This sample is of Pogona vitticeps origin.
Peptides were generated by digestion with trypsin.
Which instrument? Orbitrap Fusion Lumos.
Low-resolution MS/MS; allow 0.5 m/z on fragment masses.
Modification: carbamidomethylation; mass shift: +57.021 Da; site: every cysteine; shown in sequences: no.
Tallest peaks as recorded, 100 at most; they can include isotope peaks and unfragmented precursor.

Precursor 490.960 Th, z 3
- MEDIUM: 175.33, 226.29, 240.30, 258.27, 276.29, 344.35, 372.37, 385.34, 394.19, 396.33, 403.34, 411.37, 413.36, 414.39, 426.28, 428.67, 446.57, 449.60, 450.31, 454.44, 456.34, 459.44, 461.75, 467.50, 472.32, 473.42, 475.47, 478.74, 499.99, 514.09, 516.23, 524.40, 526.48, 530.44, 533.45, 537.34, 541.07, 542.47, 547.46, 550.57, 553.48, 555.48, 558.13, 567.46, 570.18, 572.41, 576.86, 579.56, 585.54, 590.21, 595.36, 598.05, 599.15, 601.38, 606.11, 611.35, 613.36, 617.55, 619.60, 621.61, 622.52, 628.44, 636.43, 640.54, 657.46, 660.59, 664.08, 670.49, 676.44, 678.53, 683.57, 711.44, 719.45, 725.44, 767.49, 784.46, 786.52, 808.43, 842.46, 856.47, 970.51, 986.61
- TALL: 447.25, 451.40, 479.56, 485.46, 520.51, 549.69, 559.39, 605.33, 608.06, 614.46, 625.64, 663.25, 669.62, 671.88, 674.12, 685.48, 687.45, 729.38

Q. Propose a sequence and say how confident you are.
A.
1. KQDLSLVKNAVQK (very high, 99%)

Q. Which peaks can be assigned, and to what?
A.
- y6++ or a3, 344.35
- b3, 372.37
- y8++, 450.31
- b9++, 514.09
- y5, 559.39
- b5, 572.41
- b11++ or y11-H2O++, 599.15
- y11++, 608.06
- y12++, 671.88
- b6, 685.48
- y6, 687.45
- b7, 784.46
- y7, 786.52
- y9, 986.61

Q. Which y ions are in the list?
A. y5, y6, y7, y8, y9, y11 and y12.

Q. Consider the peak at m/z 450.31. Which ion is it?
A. The peak at m/z 450.31 is assigned to y8++, which represents the last 8 residues (LVKNAVQK), charge 2+.

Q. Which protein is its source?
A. V-type proton ATPase subunit E 1 (ATP6V1E1, A0A6J0TB53), residues 138 to 150.